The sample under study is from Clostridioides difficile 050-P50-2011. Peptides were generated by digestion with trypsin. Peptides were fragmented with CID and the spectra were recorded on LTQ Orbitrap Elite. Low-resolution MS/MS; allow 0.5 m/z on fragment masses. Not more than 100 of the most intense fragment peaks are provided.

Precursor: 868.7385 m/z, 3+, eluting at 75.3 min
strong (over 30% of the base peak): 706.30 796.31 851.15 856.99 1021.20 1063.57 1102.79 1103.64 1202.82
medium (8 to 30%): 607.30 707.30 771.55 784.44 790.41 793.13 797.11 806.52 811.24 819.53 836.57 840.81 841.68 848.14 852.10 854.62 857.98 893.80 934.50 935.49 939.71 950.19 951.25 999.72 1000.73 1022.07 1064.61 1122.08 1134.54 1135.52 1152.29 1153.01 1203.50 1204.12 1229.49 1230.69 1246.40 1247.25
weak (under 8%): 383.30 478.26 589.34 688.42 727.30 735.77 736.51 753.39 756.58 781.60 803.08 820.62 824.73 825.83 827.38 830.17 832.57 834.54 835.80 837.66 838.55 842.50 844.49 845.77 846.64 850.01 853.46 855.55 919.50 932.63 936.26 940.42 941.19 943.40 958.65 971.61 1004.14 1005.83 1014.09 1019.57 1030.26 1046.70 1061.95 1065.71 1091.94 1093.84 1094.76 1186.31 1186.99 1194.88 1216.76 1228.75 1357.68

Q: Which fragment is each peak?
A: 478.26 y4, 607.30 y5, 706.30 y6, 819.53 y7, 934.50 y8, 1063.57 y9, 1134.54 y10, 939.71 y16 2+, 1021.20 y17 2+, 1102.79 y18 2+, 1152.29 y19 2+, 1202.82 y20 2+, 1246.40 y21 2+, 1357.68 b11, 771.55 b13 2+, 893.80 b15 2+, 950.19 b16 2+, 999.72 b17 2+, 1186.31 b20 2+, 589.34 y5-H2O, 383.30 b4-H2O, 1229.49 b10 or b21 2+, 707.30 y6 13C, 820.62 y7 13C, 935.49 y8 13C, 1064.61 y9 13C, 1135.52 y10 13C

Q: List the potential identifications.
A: ISTVYYEEDEKIAEDIVEDESK
How sure: 0.99
Next best: none

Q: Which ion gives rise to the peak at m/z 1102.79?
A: Ion y18 2+ is the peak at m/z 1102.79: the last 18 residues (YYEEDEKIAEDIVEDESK), charge 2+.

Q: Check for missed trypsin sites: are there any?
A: No cut occurred after K11, so the count is 1.

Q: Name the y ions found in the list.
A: y4, y5, y6, y7, y8, y9, y10, y16, y17, y18, y19, y20 and y21.

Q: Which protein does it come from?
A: Oxidative stress glutamate synthase (gltB, A0AB74QB90), residues 44 to 65; number of other genes with the same peptide: 2.